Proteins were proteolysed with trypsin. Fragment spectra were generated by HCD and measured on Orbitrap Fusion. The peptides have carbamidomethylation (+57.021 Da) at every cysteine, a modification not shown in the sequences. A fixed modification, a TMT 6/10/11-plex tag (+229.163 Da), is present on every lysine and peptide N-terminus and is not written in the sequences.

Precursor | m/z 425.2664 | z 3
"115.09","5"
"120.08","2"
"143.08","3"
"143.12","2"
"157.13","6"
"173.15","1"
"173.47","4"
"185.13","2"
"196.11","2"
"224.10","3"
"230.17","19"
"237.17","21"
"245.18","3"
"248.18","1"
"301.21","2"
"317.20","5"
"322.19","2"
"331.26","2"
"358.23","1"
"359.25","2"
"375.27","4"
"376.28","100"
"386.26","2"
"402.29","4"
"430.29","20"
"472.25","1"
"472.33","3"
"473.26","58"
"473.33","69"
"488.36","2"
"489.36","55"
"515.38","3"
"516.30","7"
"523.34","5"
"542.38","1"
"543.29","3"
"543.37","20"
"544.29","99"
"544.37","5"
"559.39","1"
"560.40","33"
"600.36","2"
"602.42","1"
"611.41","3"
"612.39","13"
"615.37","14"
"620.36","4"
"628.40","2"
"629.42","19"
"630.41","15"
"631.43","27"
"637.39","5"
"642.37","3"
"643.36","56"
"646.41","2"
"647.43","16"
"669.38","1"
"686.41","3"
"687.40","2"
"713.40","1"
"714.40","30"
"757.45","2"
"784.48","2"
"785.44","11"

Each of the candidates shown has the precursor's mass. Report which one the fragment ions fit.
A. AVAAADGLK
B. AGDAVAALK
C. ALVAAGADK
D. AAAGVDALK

B fits best. b and y ions matched: 5 for A, 12 for B, 2 for C and 7 for D.

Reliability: secure
Annotated peaks: {"376.28": "y1", "544.29": "b4", "473.26": "b3", "643.36": "b5", "489.36": "y2", "560.40": "y3", "714.40": "b6", "631.43": "y4", "543.37": "y3-NH3", "230.17": "intact tag", "615.37": "a5", "785.44": "b7", "516.30": "a4", "157.13": "internal AL-CO", "115.09": "internal AA-CO", "245.18": "y2^2", "143.08": "internal AA", "686.41": "a6", "185.13": "internal AL", "359.25": "y1-NH3", "301.21": "b1", "757.45": "a7", "358.23": "b2"}